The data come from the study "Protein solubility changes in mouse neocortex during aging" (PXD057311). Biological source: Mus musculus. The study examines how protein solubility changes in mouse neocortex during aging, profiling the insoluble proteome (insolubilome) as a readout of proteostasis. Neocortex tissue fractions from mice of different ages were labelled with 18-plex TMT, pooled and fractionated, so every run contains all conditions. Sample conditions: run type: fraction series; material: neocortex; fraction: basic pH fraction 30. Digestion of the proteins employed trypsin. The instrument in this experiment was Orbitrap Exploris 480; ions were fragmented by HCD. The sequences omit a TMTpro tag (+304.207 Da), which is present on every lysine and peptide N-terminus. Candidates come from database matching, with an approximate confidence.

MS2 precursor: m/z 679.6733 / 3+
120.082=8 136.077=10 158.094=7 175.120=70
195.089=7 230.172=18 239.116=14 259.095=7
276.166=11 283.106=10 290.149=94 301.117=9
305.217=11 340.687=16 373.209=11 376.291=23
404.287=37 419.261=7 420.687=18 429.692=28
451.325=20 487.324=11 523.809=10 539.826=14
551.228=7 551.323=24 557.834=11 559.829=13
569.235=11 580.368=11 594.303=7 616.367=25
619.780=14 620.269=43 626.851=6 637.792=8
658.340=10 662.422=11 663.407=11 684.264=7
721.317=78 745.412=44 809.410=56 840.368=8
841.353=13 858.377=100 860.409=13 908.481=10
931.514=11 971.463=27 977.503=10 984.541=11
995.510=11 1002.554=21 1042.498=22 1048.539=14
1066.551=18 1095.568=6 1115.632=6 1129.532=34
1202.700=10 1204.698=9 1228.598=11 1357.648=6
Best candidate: VM(+15.99)EEVSAIHTSQDDR (confident)
Mods: oxidation on M2; Chemical formula: C77[13C]7H138N22[15N]2O32S; Calculated monoisotopic mass: 2035.9805 Da; Intensity explained: 75%; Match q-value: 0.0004; Precursor neutral mass: 2035.998 Da; Order taken from the database: S11-D13
Labelled peaks:
120.082=8[unknown] 136.077=10[unknown] 158.094=7[y(1)-NH3] 175.120=70[y(1)]
195.089=7[unknown] 230.172=18[unknown] 239.116=14[internal HT] 259.095=7[internal EE]
276.166=11[unknown] 283.106=10[unknown] 290.149=94[y(2)] 301.117=9[unknown]
305.217=11[intact tag] 340.687=16[unknown] 373.209=11[unknown] 376.291=23[a(1)]
404.287=37[b(1)] 419.261=7[unknown] 420.687=18[y(7)-H2O++] 429.692=28[y(7)++]
451.325=20[unknown] 487.324=11[b(2)-CH4SO] 523.809=10[unknown] 539.826=14[unknown]
551.228=7[unknown] 551.323=24[b(2)] 557.834=11[unknown] 559.829=13[unknown]
569.235=11[unknown] 580.368=11[unknown] 594.303=7[unknown] 616.367=25[b(3)-CH4SO]
619.780=14[unknown] 620.269=43[y(5)] 626.851=6[unknown] 637.792=8[unknown]
658.340=10[parent-CH4SO+++] 662.422=11[unknown] 663.407=11[unknown] 684.264=7[unknown]
721.317=78[y(6)] 745.412=44[b(4)-CH4SO] 809.410=56[b(4)] 840.368=8[y(7)-H2O]
841.353=13[y(7)-NH3] 858.377=100[y(7)] 860.409=13[unknown] 908.481=10[b(5)]
931.514=11[b(6)-CH4SO] 971.463=27[y(8)] 977.503=10[b(6)-H2O] 984.541=11[unknown]
995.510=11[b(6)] 1002.554=21[b(7)-CH4SO] 1042.498=22[y(9)] 1048.539=14[b(7)-H2O]
1066.551=18[b(7)] 1095.568=6[unknown] 1115.632=6[b(8)-CH4SO] 1129.532=34[y(10)]
1202.700=10[unknown] 1204.698=9[unknown] 1228.598=11[y(11)] 1357.648=6[y(12)]